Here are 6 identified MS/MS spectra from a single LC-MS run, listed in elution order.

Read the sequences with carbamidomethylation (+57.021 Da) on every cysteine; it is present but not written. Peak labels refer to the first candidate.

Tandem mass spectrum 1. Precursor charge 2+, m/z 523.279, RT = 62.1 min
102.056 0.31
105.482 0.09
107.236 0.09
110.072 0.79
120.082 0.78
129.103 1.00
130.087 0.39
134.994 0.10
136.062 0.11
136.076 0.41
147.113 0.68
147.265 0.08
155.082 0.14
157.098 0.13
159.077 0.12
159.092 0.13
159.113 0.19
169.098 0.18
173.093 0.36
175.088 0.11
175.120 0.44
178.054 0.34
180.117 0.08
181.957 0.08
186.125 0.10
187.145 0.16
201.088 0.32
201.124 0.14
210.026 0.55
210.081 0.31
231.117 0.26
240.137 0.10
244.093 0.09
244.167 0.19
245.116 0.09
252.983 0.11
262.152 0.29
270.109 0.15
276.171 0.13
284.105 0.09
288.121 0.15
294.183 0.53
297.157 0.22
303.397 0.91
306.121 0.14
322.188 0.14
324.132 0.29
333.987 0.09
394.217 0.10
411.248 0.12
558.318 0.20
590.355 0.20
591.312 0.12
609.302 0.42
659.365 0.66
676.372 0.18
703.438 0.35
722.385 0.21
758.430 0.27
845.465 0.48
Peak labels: 102.056: Imm-E, 110.072: Imm-H, 120.082: Imm-F, 173.093: a_2, 175.120: y_1, 201.088: b_2, 270.109: b_3-H2O, 288.121: b_3, 394.217: y_3-NH3, 411.248: y_3, 558.318: y_4, 659.365: y_5, 758.430: y_6, 845.465: y_7
Leading candidate: AESVTFVHR, probability 0.99
Chemical formula: C46H72N14O14
Calculated mass: 1044.5352 Da
Backbone bonds with an ion: 6 of 8
Protein match: GH11762p (Dmel\CG9512, Q9VY05)
Species: Drosophila melanogaster
Precursor neutral mass: 1044.543 Da

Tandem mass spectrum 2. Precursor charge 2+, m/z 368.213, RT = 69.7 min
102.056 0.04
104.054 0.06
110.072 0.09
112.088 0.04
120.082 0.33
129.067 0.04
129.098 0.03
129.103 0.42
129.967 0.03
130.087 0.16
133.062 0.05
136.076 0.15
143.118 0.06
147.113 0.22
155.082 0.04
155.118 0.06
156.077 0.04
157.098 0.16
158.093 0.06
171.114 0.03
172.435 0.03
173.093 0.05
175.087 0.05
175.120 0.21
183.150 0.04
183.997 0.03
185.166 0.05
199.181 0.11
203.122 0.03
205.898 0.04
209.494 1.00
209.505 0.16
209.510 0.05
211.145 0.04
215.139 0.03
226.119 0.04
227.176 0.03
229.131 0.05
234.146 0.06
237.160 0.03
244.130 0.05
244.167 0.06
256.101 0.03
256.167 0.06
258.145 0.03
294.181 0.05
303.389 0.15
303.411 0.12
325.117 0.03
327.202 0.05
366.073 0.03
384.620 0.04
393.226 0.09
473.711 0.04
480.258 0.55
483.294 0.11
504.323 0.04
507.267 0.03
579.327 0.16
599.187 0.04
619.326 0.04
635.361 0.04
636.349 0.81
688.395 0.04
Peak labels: 112.088: Imm-R-NH3, 120.082: Imm-F, 129.103: a_2, 157.098: b_2, 158.093: y_1-NH3, 175.120: y_1, 226.119: internal-GVS-H2O, 229.131: y_2-NH3, 244.130: internal-GVS, 256.167: b_3, 393.226: y_3, 480.258: y_4, 579.327: y_5, 619.326: y_6-NH3, 636.349: y_6
Leading candidate: VGVSFAR, probability 0.98
Chemical formula: C33H54N10O9
Calculated mass: 734.4075 Da
Backbone bonds with an ion: 5 of 6
Precursor neutral mass: 734.411 Da

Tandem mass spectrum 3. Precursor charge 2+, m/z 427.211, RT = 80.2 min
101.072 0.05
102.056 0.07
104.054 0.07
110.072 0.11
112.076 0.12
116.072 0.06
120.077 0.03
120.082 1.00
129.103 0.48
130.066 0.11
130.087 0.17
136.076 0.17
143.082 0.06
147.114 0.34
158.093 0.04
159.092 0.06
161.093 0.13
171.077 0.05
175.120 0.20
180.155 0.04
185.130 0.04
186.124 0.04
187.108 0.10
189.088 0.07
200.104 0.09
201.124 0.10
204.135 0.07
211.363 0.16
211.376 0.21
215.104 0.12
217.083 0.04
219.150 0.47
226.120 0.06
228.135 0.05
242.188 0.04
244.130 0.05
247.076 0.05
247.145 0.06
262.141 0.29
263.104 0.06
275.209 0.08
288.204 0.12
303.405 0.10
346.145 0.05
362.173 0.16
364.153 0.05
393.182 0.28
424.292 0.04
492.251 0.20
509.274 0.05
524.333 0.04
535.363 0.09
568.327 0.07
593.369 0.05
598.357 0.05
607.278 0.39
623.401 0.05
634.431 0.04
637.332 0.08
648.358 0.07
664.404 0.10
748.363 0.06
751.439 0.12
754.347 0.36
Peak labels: 104.054: Imm-M, 120.082: Imm-F, 129.103: y_1-H2O, 130.087: y_1-NH3, 147.114: y_1, 187.108: internal-DV-CO, 215.104: internal-DV, 219.150: a_2, 244.130: y_2-H2O, 247.076: internal-MD, 247.145: b_2, 262.141: y_2, 263.104: internal-FD, 346.145: internal-DVM, 362.173: b_3, 393.182: y_3, 492.251: y_4, 607.278: y_5, 754.347: y_6
Leading candidate: VFDVMDK, probability 0.99
Chemical formula: C38H60N8O12S
Calculated mass: 852.4051 Da
Backbone bonds with an ion: 6 of 6
Protein match: Peroxisomal multifunctional enzyme type 2 (Mfe2, Q9VXJ0)
Species: Drosophila melanogaster
Precursor neutral mass: 852.407 Da

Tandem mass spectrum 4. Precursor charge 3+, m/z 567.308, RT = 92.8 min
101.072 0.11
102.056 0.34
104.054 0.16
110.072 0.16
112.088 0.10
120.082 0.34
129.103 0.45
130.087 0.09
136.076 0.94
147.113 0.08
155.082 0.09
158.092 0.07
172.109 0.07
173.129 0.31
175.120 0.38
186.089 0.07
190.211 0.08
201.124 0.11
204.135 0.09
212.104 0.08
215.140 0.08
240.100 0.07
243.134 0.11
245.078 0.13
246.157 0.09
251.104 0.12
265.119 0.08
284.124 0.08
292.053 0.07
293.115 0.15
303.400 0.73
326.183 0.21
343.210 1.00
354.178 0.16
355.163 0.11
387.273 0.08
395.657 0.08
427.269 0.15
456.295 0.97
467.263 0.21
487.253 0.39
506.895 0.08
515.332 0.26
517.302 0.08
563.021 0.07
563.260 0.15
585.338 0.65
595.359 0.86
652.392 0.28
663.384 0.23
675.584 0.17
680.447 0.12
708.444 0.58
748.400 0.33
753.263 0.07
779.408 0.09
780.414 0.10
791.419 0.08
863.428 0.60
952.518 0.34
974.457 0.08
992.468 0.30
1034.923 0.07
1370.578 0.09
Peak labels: 102.056: Imm-E, 112.088: Imm-R-NH3, 136.076: Imm-Y, 155.082: internal-GP, 158.092: y_1-NH3, 172.109: y_3 2+, 175.120: y_1, 186.089: internal-AGG, 212.104: internal-GGP, 215.140: internal-IE-CO, 243.134: internal-IE, 245.078: internal-ED, 246.157: y_2, 265.119: internal-YE-CO, 293.115: internal-YE, 326.183: y_3-NH3, 343.210: y_3, 427.269: b_5, 456.295: y_4, 585.338: y_5, 595.359: b_7, 680.447: a_8, 708.444: b_8, 748.400: y_6, 863.428: y_7, 952.518: b_10, 974.457: y_8-H2O, 992.468: y_8
Leading candidate: KLAGGPAIEDYELPAR, probability 0.99
Chemical formula: C76H122N20O24
Calculated mass: 1698.8941 Da
Backbone bonds with an ion: 10 of 15
Precursor neutral mass: 1698.902 Da

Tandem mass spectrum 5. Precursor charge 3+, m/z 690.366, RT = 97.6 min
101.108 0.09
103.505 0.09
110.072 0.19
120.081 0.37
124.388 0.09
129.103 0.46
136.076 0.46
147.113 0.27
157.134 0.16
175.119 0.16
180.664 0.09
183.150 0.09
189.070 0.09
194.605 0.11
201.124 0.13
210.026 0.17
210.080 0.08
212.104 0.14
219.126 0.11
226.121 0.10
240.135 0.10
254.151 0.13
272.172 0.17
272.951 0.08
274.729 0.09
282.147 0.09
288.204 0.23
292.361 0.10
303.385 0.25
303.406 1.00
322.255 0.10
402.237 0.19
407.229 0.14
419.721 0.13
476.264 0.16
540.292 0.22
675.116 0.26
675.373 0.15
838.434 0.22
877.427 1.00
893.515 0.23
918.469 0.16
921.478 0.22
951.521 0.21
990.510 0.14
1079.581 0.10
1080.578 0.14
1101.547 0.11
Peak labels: 101.108: Imm-K, 110.072: Imm-H, 129.103: y_1-H2O, 136.076: Imm-Y, 147.113: y_1, 407.229: y_3, 419.721: b_7 2+, 476.264: b_8 2+, 540.292: b_9 2+, 675.373: b_6, 838.434: b_7, 877.427: y_7, 951.521: b_8, 990.510: y_8, 1079.581: b_9, 1101.547: y_9-NH3
Leading candidate: HRLGPNYLQIPVNCPYK, probability 0.90
Chemical formula: C94H145N27O24S
Calculated mass: 2068.0676 Da
Backbone bonds with an ion: 7 of 16
Protein match: Catalase (Cat, P17336)
Species: Drosophila melanogaster
Precursor neutral mass: 2068.076 Da

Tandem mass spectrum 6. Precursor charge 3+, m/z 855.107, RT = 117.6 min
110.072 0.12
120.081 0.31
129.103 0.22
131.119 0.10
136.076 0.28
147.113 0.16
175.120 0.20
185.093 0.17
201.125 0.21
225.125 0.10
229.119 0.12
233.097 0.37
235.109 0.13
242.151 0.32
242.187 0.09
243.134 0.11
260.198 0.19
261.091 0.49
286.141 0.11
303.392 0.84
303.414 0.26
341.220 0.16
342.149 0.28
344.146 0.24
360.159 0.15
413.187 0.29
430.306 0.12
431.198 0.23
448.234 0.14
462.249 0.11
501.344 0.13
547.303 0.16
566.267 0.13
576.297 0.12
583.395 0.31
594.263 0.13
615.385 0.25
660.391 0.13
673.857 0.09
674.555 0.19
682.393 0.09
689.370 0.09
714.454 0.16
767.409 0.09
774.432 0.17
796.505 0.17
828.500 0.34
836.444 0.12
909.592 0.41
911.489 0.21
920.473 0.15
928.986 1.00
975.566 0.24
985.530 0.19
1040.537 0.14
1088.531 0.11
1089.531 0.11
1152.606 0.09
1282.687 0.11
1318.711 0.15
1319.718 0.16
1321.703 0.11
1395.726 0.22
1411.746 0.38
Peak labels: 110.072: Imm-H, 136.076: Imm-Y, 175.120: y_1, 233.097: a_2, 261.091: b_2, 342.149: b_3-H2O, 360.159: b_3, 413.187: b_4-H2O, 431.198: b_4, 448.234: y_3, 462.249: internal-PGIGH, 547.303: y_4, 566.267: a_5, 594.263: b_5, 660.391: y_5, 689.370: y_11-H2O 2+, 774.432: y_6, 911.489: y_7, 920.473: y_16-NH3 2+, 928.986: y_16 2+, 985.530: y_17 2+, 1040.537: y_8, 1395.726: b_13
Leading candidate: EMVAYIPGIGHNLQEHNIVLCR, probability 0.99
Chemical formula: C112H179N33O32S2
Calculated mass: 2562.2835 Da
Backbone bonds with an ion: 13 of 21
Protein match: Small ribosomal subunit protein uS12m (tko, P10735)
Species: Drosophila melanogaster
Precursor neutral mass: 2562.299 Da

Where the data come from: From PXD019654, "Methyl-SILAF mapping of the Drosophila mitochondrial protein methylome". Sample source (organism): Drosophila melanogaster. The study maps mitochondrial protein methylation in Drosophila larvae using stable isotope labelling of amino acids in flies (methyl-SILAF) on holidic food. These runs appear to test whether folate species contribute methyl groups to proteins: larvae were fed heavy-labelled serine and total lysates were compared with a background run. Protease: trypsin. Fragmented using HCD.